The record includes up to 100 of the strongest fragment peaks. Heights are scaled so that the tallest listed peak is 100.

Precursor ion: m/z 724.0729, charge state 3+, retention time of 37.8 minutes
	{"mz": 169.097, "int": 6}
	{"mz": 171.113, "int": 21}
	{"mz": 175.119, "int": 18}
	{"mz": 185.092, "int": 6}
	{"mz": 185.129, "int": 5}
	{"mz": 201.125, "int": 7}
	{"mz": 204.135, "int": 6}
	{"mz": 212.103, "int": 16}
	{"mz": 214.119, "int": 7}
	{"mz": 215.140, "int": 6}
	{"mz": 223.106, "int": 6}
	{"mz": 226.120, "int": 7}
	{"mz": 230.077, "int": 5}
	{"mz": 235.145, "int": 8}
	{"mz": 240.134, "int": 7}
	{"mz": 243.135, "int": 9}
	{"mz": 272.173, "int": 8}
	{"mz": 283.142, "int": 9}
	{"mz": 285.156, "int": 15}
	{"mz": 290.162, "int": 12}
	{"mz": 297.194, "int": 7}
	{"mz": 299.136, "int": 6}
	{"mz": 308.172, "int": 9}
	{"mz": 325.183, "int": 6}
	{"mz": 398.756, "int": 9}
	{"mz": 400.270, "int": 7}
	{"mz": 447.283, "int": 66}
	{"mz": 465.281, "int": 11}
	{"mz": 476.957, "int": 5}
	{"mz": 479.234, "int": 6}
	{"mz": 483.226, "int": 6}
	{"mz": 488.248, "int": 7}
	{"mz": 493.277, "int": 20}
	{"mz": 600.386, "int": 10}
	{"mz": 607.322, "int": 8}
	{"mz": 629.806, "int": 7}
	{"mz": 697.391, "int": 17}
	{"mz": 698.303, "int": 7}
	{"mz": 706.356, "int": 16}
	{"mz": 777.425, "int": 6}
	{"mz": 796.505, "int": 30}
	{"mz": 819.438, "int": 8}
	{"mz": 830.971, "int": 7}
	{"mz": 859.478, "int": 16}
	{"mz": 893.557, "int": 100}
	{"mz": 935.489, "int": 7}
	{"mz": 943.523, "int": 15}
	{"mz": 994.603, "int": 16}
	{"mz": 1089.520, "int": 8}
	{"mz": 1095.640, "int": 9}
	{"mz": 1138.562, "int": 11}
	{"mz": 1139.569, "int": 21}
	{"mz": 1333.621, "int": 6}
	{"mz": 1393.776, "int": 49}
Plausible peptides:
1. AVNPAGPGLPSNTTPPVTVKPR (0.99)
PTMs: none; Chemical formula: C96H160N28O29; Calculated mass: 2169.1906 Da; Mass error: +2.9 ppm; Cleavages seen: 14 of 21; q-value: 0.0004; Measured neutral mass: 2169.197 Da; Order not fixed by the main ion series: A1-V2, P4-A5, G8-L9, P10-N12, P16-V17, T18-V19
Interpreted peaks: 169.097 is int PA; 171.113 is b2; 175.119 is y1; 185.092 is int PS; 201.125 is int VT; 212.103 is int NP; 214.119 is int VN; 226.120 is int PAG; 272.173 is y2; 283.142 is int NPA; 285.156 is b3; 299.136 is int PSN; 398.756 is y7++; 400.270 is y3; 447.283 is y8++; 493.277 is int PAGPGL; 600.386 is y5; 607.322 is b7; 697.391 is y13++; 777.425 is b9; 796.505 is y7; 830.971 is y16++; 859.478 is y17++; 893.557 is y8; 943.523 is y19++; 994.603 is y9; 1095.640 is y10; 1393.776 is y13

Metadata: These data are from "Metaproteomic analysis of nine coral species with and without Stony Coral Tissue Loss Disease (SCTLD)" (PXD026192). Recorded for this sample: organism: Pseudodiploria strigosa; material: coral nubbin (tissue with skeleton). Digested with trypsin. Mass spectrometer: Orbitrap Fusion Lumos.